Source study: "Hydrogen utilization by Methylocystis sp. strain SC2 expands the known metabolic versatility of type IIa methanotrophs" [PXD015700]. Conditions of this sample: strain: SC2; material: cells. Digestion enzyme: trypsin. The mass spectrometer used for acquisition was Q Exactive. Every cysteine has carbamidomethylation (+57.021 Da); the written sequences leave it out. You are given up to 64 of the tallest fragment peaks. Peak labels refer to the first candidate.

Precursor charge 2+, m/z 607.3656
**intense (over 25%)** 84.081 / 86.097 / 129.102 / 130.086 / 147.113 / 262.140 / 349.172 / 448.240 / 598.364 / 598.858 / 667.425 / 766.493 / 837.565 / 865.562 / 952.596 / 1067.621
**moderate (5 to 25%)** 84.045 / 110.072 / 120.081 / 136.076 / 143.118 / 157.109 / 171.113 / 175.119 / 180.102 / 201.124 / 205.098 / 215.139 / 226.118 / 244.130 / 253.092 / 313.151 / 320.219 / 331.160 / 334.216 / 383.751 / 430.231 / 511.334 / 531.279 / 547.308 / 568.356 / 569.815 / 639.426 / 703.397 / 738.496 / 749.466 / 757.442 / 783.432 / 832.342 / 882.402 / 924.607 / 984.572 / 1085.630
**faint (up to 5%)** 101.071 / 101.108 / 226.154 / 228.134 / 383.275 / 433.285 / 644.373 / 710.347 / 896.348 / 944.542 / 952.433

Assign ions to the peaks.
147.113 -> y1, 262.140 -> y2, 349.172 -> y3, 448.240 -> y4, 547.308 -> y5, 703.397 -> y7, 944.542 -> y9, 383.275 -> b3, 511.334 -> b4, 568.356 -> b5, 667.425 -> b6, 334.216 -> b6(2+), 766.493 -> b7, 383.751 -> b7(2+), 865.562 -> b8, 433.285 -> b8(2+), 952.596 -> b9, 1067.621 -> b10, 129.102 -> y1-18, 130.086 -> y1-17, 244.130 -> y2-18, 331.160 -> y3-18, 430.231 -> y4-18, 749.466 -> b7-17, 639.426 -> a6, 738.496 -> a7, 837.565 -> a8, 598.364 -> p-18(2+), 598.858 -> p-17(2+), 84.045 -> imm. Q-17, 84.081 -> imm. K-17, 86.097 -> imm. L/I, 101.071 -> imm. Q, 101.108 -> imm. K

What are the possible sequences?
RILQGVVVSDK
Est. probability: 0.99

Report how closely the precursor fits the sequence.
That is an error of -2.0 ppm, since the calculated m/z is 607.3668.

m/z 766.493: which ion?
The signal at m/z 766.493 is annotated b7: the first 7 residues (RILQGVV), charge 1+.